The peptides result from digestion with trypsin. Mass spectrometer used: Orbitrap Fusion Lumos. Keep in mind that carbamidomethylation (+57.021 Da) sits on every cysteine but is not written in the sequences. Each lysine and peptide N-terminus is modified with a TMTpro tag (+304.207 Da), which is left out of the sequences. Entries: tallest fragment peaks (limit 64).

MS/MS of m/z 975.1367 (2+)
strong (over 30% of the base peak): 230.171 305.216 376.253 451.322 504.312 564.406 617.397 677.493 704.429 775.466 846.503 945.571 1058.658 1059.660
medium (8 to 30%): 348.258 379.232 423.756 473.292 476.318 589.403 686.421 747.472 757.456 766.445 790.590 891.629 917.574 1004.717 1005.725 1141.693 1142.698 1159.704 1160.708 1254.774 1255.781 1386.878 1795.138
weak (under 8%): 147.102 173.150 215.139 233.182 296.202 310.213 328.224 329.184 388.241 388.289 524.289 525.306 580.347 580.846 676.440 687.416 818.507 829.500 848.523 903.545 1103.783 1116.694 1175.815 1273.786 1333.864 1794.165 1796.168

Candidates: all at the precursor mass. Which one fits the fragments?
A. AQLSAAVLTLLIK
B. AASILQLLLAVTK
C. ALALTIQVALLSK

Selected: A, AQLSAAVLTLLIK. Looking at matched b and y ions, we get 15 for A, 2 for B and 2 for C.

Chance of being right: 99%
Fragment assignments: y1 at 451.322; y2 at 564.406; y3 at 677.493; y5 at 891.629; y6 at 1004.717; y7 at 1103.783; b1 at 376.253; b2 at 504.312; b3 at 617.397; b4 at 704.429; b5 at 775.466; b6 at 846.503; b7 at 945.571; b8 at 1058.658; b9 at 1159.704; b4-18 at 686.421; b5-18 at 757.456; b9-18 at 1141.693; b10-18 at 1254.774; a1 at 348.258; a2 at 476.318; a3 at 589.403; a5 at 747.472; a6 at 818.507; a7 at 917.574; int LT at 215.139; int LTL-18 at 310.213; int LTL at 328.224; int QLS at 329.184; whole tag at 305.216; y6 isotope at 1005.725; b8 isotope at 1059.660; b9-18 isotope at 1142.698; b9 isotope at 1160.708